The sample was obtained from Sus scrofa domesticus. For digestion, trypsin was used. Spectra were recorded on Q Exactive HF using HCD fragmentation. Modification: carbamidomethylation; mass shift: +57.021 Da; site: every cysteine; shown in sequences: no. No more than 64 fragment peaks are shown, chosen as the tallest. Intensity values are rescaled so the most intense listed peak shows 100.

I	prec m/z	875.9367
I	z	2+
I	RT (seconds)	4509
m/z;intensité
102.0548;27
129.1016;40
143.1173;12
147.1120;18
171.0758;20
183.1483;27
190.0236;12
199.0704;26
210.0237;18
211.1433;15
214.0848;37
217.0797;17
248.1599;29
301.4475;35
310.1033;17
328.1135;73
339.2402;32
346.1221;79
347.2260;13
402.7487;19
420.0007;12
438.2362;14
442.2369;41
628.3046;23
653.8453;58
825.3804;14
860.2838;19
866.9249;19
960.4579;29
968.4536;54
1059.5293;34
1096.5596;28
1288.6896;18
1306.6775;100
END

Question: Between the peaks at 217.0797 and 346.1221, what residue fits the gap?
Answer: Taking the difference yields 129.0424, in agreement with glutamate (E), residue mass 129.0426.

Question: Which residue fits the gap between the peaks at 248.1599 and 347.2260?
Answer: The spacing comes out at 99.0661. That corresponds to valine (V), residue mass 99.0684.

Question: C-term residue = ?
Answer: K (lysine).

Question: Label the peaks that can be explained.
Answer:
mz,ion
147.1120,y1+
248.1599,y2+
347.2260,y3+
968.4536,y8+
1096.5596,y9+
1306.6775,y11+
653.8453,y11++
217.0797,b2+
346.1221,b3+
129.1016,y1-H2O+
1288.6896,y11-H2O+
199.0704,b2-H2O+
328.1135,b3-H2O+
102.0548,a1+
866.9249,prec-H2O++
183.1483,int PL-CO
211.1433,int PL

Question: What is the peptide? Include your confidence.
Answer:
#1 ESEVPLKSEEFEVTK: very strong, 99%

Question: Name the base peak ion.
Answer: m/z 1306.6775 represents y11+, namely the last 11 residues (PLKSEEFEVTK), charge 1+.

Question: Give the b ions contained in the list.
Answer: b2 and b3.